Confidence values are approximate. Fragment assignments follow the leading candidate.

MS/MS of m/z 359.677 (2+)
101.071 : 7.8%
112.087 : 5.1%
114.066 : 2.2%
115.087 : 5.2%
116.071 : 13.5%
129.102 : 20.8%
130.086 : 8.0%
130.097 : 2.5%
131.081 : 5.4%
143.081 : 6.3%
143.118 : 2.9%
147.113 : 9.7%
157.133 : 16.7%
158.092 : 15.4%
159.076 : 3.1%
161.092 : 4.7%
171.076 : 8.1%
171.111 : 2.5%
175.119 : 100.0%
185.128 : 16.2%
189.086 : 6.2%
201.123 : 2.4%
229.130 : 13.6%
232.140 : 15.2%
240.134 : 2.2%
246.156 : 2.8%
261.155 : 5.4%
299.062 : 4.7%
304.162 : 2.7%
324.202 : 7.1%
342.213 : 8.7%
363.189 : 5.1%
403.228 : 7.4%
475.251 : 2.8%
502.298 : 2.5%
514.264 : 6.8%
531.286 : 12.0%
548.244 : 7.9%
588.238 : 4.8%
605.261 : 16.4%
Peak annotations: y1 (175.12), y6 (605.26), y1-NH3 (158.09), y2 (232.14), y5 (548.24), Imm-R-NH3 (112.09), y6-NH3 (588.24), a2 (143.12), b2 (171.11)
Plausible peptides:
  LGNSDGR | 90%
Monoisotopic mass: 717.3406 Da

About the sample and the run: The sample was digested using trypsin. The spectra come from Q Exactive HF, and fragmentation was by HCD.